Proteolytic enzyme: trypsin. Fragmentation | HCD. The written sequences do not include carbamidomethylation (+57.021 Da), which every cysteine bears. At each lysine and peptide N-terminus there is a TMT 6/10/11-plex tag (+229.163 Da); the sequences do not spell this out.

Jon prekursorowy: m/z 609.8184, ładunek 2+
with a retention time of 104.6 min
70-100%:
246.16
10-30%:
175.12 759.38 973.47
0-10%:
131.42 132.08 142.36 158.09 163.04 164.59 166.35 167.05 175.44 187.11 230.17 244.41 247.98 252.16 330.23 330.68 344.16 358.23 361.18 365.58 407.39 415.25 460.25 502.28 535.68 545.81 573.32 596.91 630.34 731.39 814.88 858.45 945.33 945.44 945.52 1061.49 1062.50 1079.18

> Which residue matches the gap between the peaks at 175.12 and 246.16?
With a residue mass of 71.04, alanine (A) matches the gap of 71.04.

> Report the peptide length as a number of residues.
The peptide is 11 residues long.

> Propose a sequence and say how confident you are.
- GAGSAGEVDAR [0.99]

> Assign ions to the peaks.
- 175.12: y(1)
- 246.16: y(2)
- 361.18: y(3)
- 460.25: y(4)
- 358.23: b(2)
- 415.25: b(3)
- 502.28: b(4)
- 573.32: b(5)
- 630.34: b(6)
- 759.38: b(7)
- 858.45: b(8)
- 973.47: b(9)
- 158.09: y(1)-NH3
- 344.16: y(3)-NH3
- 330.23: a(2)
- 731.39: a(7)
- 230.17: whole tag

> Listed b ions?
b2, b3, b4, b5, b6, b7, b8 and b9.

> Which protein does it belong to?
SAM domain-containing protein (CHLRE_16g687966v5, A0A2K3CW66), residues 632 to 642.

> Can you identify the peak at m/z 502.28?
Identity of m/z 502.28: b(4) - the first 4 residues (GAGS), charge 1+.